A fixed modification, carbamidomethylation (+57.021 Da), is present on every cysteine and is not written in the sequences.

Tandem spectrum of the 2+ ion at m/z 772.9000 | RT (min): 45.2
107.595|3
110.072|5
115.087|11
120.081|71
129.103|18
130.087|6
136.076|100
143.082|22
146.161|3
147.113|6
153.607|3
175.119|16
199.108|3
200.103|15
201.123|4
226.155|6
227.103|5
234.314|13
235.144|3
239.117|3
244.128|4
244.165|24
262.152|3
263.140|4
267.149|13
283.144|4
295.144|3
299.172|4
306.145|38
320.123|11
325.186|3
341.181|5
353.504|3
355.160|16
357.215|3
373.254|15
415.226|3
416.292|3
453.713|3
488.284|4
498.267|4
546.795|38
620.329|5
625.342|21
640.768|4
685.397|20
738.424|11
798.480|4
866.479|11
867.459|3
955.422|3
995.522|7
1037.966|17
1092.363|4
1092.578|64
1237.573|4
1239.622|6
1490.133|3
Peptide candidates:
* (+43.01)-VYFPEQIHDVVR [99%]
Modified residues: carbamylation on the N-terminus; Molecular formula: C71H105N19O20; Cleavages seen: 10 of 11; Taxon: Homo sapiens; Neutral mass: 1543.785 Da; Order not fixed by the main ion series: none
Ions assigned: 110.072 Imm-H, 115.087 a1, 120.081 Imm-F, 136.076 Imm-Y, 143.082 b1, 175.119 y1, 199.108 internal PE-CO, 227.103 internal PE, 306.145 b2, 355.160 internal PEQ, 373.254 y3, 488.284 y4, 498.267 y8(2+), 546.795 y9(2+), 620.329 y10(2+), 625.342 y5, 738.424 y6, 866.479 y7, 995.522 y8, 1092.578 y9

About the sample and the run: Sample from Homo sapiens. Experimental condition: material: lung tissue; clinical group: adjacent non-tumor lung; method: label-free LC-MS/MS, Q Exactive, basic reversed-phase fractionation; fraction: bRPLC fraction 09. The proteins underwent trypsin digestion. The experiment used HCD for fragmentation.